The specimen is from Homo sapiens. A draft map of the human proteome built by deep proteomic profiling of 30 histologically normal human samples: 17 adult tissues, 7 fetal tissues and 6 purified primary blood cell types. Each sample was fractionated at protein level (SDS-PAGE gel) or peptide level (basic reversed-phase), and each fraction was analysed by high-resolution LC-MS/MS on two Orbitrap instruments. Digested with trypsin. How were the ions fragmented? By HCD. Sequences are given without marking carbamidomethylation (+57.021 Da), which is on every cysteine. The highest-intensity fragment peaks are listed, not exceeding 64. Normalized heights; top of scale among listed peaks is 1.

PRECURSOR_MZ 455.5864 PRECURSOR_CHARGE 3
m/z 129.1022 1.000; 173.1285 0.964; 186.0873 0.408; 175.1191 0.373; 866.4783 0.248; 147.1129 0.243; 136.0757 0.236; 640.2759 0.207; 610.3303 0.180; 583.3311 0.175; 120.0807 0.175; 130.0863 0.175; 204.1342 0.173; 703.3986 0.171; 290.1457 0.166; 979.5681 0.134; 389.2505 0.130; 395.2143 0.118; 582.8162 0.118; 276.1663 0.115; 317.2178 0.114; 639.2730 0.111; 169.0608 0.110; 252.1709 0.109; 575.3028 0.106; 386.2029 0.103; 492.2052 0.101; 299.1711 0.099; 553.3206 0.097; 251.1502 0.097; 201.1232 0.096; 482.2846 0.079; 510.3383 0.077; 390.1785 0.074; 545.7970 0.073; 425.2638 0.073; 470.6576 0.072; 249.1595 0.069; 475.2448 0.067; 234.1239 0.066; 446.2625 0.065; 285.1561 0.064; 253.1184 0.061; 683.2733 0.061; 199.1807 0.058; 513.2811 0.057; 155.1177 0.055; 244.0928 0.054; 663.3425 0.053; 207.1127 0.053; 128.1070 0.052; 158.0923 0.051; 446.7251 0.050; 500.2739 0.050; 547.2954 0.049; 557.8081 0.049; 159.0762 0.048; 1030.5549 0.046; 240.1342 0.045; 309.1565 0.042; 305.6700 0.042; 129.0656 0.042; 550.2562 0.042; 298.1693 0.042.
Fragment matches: 147.1129 y1 +K, 204.1342 y2 +G, 317.2178 y3 +L, 446.2625 y4 +Q(deam), 575.3028 y5 +E, 703.3986 y6 +K, 582.8162 y10^2+, 201.1232 b2 +TV, 386.2029 b4 +GQ, 129.1022 y1-H2O, 130.0863 y1-NH3, 545.7970 y9-NH3^2+, 240.1342 b3-H2O, 173.1285 a2, 285.1561 internal VGQ, 299.1711 internal GQL, 500.2739 internal KEQ(deam)L, 136.0757 imm. Y
Candidates: {"TVGQLYKEQ(deam)LGK": "secure, 99%"}
Elemental formula: C61H101N15O20 | Calculated mass: 1363.7347 Da | Precursor mass error: +1.9 ppm | Intensity explained: 46% | Species: Homo sapiens | Precursor neutral mass: 1363.737 Da | Stretches of unproven order: T1-V2, G3-Q4, L5-Y6